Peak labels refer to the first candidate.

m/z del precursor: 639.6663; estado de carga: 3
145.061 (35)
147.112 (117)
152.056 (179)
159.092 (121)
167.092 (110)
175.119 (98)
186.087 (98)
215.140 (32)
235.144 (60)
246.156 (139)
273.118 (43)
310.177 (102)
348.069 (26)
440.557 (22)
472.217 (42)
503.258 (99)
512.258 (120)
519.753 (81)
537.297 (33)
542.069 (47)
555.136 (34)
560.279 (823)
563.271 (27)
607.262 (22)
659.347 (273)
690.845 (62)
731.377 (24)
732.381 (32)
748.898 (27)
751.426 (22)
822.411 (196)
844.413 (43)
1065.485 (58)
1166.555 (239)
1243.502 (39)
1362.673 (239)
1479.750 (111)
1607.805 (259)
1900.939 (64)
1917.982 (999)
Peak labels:
147.112,y(1)
310.177,y(2)
537.297,y(4)
751.426,y(6)
472.217,b(4)
844.413,b(8)
519.753,b(9)²⁺
1166.555,b(10)
690.845,b(12)²⁺
1479.750,b(13)
1607.805,b(14)
1362.673,b(12)-H2O
731.377,b(13)-H2O²⁺
ID: RAEDSLATH[+57.0215]QLTVQYK
Confidence: high
Chemical formula: C82H133N25O28 | Precursor error: +1.0 ppm | Backbone bonds with an ion: 8 of 15 | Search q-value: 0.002 | Source protein: Transcriptional activator plp-1 (plp-1, Q94230) | Position in protein: 12-27 | Protein's organism: Caenorhabditis elegans | Measured neutral mass: 1915.977 Da

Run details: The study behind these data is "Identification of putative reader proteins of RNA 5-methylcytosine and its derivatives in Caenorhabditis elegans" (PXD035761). The sample derives from Caenorhabditis elegans. Sample conditions: material: whole worm lysate, RNA bait pulldown; time: gravid adult; medium: NGM plates with E. coli HB101. Digested with trypsin. Measured on Q Exactive. Fragment m/z values are singly charged equivalents where a charge could be assigned, and as recorded otherwise.